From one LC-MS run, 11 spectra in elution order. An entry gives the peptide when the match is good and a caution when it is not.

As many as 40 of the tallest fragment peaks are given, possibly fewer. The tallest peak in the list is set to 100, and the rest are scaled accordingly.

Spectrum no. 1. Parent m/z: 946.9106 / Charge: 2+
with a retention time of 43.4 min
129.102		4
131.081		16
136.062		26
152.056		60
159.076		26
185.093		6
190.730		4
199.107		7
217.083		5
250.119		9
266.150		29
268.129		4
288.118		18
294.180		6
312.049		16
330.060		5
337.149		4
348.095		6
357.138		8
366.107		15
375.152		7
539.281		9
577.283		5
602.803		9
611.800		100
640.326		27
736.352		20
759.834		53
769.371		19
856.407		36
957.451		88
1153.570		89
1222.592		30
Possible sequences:
  SAESPTS(+79.97)PVTSETGSTFK [98%]
PTMs: phosphorylation on S7 | Explained intensity: 76% | Bonds covered: 10 of 17 | Neutral mass: 1891.807 Da
Fragment matches: 129.102 -> y1-H2O, 131.081 -> a2, 159.076 -> b2, 185.093 -> internal SP, 199.107 -> internal PT, 217.083 -> internal ES, 288.118 -> b3, 294.180 -> y2, 348.095 -> internal PTS(+79.97)-H2O, 357.138 -> b4-H2O, 366.107 -> internal PTS(+79.97), 375.152 -> b4, 539.281 -> y5, 577.283 -> y11++, 611.800 -> y12-H3PO4++, 640.326 -> y6, 759.834 -> y14++, 769.371 -> y7, 856.407 -> y8, 957.451 -> y9, 1153.570 -> y11, 1222.592 -> y12-H3PO4

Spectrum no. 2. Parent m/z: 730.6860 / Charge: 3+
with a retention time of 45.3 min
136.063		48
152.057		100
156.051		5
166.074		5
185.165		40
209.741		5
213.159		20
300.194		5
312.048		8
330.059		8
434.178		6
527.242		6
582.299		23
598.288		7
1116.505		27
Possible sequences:
  VLSASEVAALSS(+79.97)PASSAPHSGGK [25%]
  VLSASEVAALSSPAS(+79.97)SAPHSGGK [10%]
  VLSASEVAALSSPASS(+79.97)APHSGGK [10%]
  VLSASEVAALS(+79.97)SPASSAPHSGGK [10%]
Neutral mass: 2189.036 Da
Fragment matches for the leading candidate: 185.165 -> a2, 213.159 -> b2, 300.194 -> b3, 582.299 -> y6

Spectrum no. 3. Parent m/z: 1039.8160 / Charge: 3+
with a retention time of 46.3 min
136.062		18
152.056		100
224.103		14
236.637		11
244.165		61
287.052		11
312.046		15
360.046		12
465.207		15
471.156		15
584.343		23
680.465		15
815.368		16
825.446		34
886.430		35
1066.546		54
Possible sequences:
  TNLTSQSSTTNLPGSPGSPGS(+79.97)PGSPGSPGSVPK [25%]
  TNLTSQSSTTNLPGSPGS(+79.97)PGSPGSPGSPGSVPK [20%]
  TNLTSQSSTTNLPGS(+79.97)PGSPGSPGSPGSPGSVPK [10%]
Neutral mass: 3116.426 Da
Fragment matches for the leading candidate: 244.165 -> y2, 584.343 -> y6, 825.446 -> y9, 886.430 -> y21-H3PO4++, 1066.546 -> y12

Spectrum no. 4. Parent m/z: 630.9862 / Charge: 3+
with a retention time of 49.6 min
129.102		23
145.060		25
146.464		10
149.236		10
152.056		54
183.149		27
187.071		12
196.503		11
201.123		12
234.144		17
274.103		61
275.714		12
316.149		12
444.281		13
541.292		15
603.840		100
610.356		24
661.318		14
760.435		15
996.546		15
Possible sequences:
  SGEISLPIKEEPS(+79.97)PISK [90%]
PTMs: phosphorylation on S13 | Explained intensity: 66% | Bonds covered: 4 of 16 | Neutral mass: 1889.937 Da
Fragment matches: 129.102 -> y1-H2O, 145.060 -> b2, 187.071 -> internal GE, 201.123 -> internal IS, 234.144 -> y2, 274.103 -> b3, 444.281 -> y4, 603.840 -> y11-H3PO4++, 610.356 -> y6-H3PO4, 760.435 -> y14-H3PO4++, 996.546 -> y9-H3PO4

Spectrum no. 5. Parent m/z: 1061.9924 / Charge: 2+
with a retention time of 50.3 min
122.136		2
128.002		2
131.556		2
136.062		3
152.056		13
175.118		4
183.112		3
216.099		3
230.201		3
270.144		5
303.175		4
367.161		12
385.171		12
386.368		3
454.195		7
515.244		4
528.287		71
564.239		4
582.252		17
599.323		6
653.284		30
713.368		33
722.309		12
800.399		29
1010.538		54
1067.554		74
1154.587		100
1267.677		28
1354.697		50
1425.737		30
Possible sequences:
  SS(+79.97)IDSQASLSGPLSGGAPGAGAR [55%]
  S(+79.97)SIDSQASLSGPLSGGAPGAGAR [35%]
  SSIDS(+79.97)QASLSGPLSGGAPGAGAR [10%]
Neutral mass: 2121.970 Da
Fragment matches for the leading candidate: 175.118 -> y1, 216.099 -> internal SQ, 270.144 -> b3-H3PO4, 303.175 -> y3, 385.171 -> b4-H3PO4, 528.287 -> y6, 599.323 -> y7, 713.368 -> y9, 800.399 -> y10, 1010.538 -> y12, 1067.554 -> y13, 1154.587 -> y14, 1267.677 -> y15, 1354.697 -> y16, 1425.737 -> y17

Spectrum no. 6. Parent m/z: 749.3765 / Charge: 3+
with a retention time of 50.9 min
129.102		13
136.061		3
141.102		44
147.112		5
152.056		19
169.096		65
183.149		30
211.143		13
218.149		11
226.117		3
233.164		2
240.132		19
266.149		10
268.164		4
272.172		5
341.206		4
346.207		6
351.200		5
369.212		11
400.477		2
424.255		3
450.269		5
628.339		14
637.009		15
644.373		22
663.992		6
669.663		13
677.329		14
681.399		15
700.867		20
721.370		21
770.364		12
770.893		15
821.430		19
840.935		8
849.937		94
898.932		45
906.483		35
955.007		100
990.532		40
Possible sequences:
  APAPLGTVADSLRAS(+79.97)DGQLQAK [55%]
  APAPLGTVADS(+79.97)LRASDGQLQAK [45%]
Neutral mass: 2245.108 Da
Fragment matches for the leading candidate: 129.102 -> y1-H2O, 141.102 -> a2, 147.112 -> y1, 169.096 -> b2, 183.149 -> internal PL-CO, 211.143 -> internal PL, 218.149 -> y2, 240.132 -> b3, 266.149 -> internal PAP, 268.164 -> internal PLG, 346.207 -> y3, 369.212 -> internal PLGT, 450.269 -> b5, 628.339 -> y12-H3PO4++, 644.373 -> y6, 669.663 -> y19+++, 677.329 -> y12++, 721.370 -> y14-H3PO4++, 770.364 -> y14++, 821.430 -> y16-H3PO4++, 849.937 -> y17-H3PO4++, 898.932 -> y17++, 906.483 -> y18-H3PO4++, 955.007 -> y19-H3PO4++, 990.532 -> y20-H3PO4++

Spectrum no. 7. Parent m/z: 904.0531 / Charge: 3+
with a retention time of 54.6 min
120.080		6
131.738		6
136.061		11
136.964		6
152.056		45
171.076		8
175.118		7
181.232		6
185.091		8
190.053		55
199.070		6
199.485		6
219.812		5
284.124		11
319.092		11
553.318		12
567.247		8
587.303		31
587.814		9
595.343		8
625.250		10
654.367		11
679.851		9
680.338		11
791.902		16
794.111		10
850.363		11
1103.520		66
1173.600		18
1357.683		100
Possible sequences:
  (+42.01)-M(+15.99)ES(+79.97)PGESGAGSPGAPSPSSFTTGHLAR [45%]
  (+42.01)-M(+15.99)ESPGESGAGS(+79.97)PGAPSPSSFTTGHLAR [35%]
  (+42.01)-M(+15.99)ESPGES(+79.97)GAGSPGAPSPSSFTTGHLAR [10%]
Neutral mass: 2709.137 Da
Fragment matches for the leading candidate: 120.080 -> imm(F), 175.118 -> y1, 185.091 -> internal SP, 190.053 -> b1, 284.124 -> internal PGE, 319.092 -> b2, 553.318 -> y5, 587.303 -> y11++, 654.367 -> y6, 791.902 -> y16++, 1173.600 -> y11, 1357.683 -> y13

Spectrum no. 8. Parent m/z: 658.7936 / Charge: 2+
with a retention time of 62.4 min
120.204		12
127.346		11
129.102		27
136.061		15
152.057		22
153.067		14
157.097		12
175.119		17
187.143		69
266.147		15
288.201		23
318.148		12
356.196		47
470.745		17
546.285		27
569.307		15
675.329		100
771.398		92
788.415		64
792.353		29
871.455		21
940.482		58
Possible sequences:
  T(+79.97)LSM(+15.99)IEEEIR [60%]
  TLS(+79.97)M(+15.99)IEEEIR [40%]
Neutral mass: 1315.573 Da
Fragment matches for the leading candidate: 175.119 -> y1, 288.201 -> y2, 546.285 -> y4, 675.329 -> y5, 771.398 -> y6-NH3, 788.415 -> y6, 871.455 -> y7-CH4SO

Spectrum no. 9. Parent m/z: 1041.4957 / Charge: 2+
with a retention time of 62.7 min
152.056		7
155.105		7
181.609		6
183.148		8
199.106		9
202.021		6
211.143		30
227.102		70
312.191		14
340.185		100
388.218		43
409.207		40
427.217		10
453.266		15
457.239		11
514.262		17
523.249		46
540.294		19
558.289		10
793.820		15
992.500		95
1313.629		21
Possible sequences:
  IPEISIQDMTAQVTS(+79.97)PSGK [85%]
PTMs: phosphorylation on S15 | Explained intensity: 72% | Bonds covered: 5 of 18 | Neutral mass: 2080.977 Da
Fragment matches: 183.148 -> a2, 199.106 -> internal PE-CO, 211.143 -> b2, 227.102 -> internal PE, 312.191 -> a3, 340.185 -> b3, 388.218 -> y4, 427.217 -> internal PEIS, 453.266 -> b4, 457.239 -> y5-H3PO4, 540.294 -> b5, 558.289 -> y6-H3PO4, 992.500 -> parent-H3PO4++

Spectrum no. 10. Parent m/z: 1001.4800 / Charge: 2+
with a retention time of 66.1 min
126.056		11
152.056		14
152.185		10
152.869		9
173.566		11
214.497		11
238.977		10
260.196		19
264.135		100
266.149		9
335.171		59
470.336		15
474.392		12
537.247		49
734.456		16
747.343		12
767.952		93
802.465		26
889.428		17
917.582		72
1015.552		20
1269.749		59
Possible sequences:
  MAS(+79.97)PPAPSPAPPAIS(+79.97)PIIK [90%]
PTMs: phosphorylation on S3 and phosphorylation on S15 | Explained intensity: 54% | Bonds covered: 3 of 18 | Neutral mass: 2000.945 Da
Fragment matches: 260.196 -> y2, 266.149 -> internal PPA, 470.336 -> y4, 537.247 -> b6-H3PO4, 767.952 -> y16-H3PO4++, 889.428 -> b10-H3PO4, 917.582 -> y9-H3PO4, 1015.552 -> y9, 1269.749 -> y13-H3PO4

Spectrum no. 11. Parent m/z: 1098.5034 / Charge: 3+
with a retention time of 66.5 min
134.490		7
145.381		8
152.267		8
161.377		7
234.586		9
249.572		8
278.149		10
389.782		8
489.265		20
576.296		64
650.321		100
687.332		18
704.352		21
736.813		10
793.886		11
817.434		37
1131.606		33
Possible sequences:
  HSVTAAT(+79.97)PPPS(+79.97)PTSGESGDLLSNLLQSPSSAK [20%]
  HS(+79.97)VTAATPPPS(+79.97)PTSGESGDLLSNLLQSPSSAK [5%]
  HSVTAAT(+79.97)PPPSPTSGES(+79.97)GDLLSNLLQSPSSAK [5%]
  HSVTAAT(+79.97)PPPSPTS(+79.97)GESGDLLSNLLQSPSSAK [5%]
Neutral mass: 3292.488 Da
Fragment matches for the leading candidate: 489.265 -> y5, 576.296 -> y6, 650.321 -> b7-H3PO4, 687.332 -> y7-NH3, 704.352 -> y7, 817.434 -> y8, 1131.606 -> y11

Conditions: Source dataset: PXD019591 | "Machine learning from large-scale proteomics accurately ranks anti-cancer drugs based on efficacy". Species: Homo sapiens. Sample details: material: cancer cell line. Digestion enzyme: trypsin. Instrument of acquisition: Q Exactive Plus.